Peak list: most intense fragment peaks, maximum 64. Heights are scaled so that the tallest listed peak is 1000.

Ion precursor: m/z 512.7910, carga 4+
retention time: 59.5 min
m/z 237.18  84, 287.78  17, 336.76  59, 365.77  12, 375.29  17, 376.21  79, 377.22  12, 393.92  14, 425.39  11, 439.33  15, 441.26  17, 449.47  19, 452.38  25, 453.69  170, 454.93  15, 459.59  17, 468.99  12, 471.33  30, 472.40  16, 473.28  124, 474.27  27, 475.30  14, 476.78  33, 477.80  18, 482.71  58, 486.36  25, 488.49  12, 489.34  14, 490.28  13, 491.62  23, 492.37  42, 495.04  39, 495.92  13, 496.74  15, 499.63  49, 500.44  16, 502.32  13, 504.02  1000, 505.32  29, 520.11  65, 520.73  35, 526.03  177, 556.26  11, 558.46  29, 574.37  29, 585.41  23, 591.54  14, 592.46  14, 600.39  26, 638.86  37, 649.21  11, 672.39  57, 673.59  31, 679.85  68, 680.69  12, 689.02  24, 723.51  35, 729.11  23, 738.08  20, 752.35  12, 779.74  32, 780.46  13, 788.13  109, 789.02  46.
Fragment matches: y1 at 376.21 | y2 at 473.28 | y2++ at 237.18 | y3 at 574.37 | y10++ at 689.02 | b2 at 471.33 | b3 at 585.41 | b4 at 672.39 | b9++ at 600.39 | b12++ at 788.13 | y1 13C at 377.22 | y2 13C at 474.27 | b4 13C at 673.59
Leading candidate: K[+229.1629]LNSPEETAFQTPK[+229.1629]
Estimated confidence: 0.65
Lower-ranked matches: [+229.1629]-KLNSPEETAFQTPK[+229.1629] - 0.25
The fragments leave the site open.
Protein: Nucleoporin NDC1 (NDC1, Q9BTX1) | Protein positions: 403-416 | Measured neutral mass: 2047.135 Da

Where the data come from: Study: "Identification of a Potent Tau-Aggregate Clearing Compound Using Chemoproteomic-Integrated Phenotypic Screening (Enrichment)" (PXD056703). The sample analysed here came from Homo sapiens. Sample details: strain: SH-SY5Y; material: cell lysate; extract: streptavidin enrichment of probe-labelled proteins. Digestion: trypsin. Instrument: Orbitrap Fusion Lumos; fragmentation: CID. The fragment scans are low resolution (about ±0.5 m/z).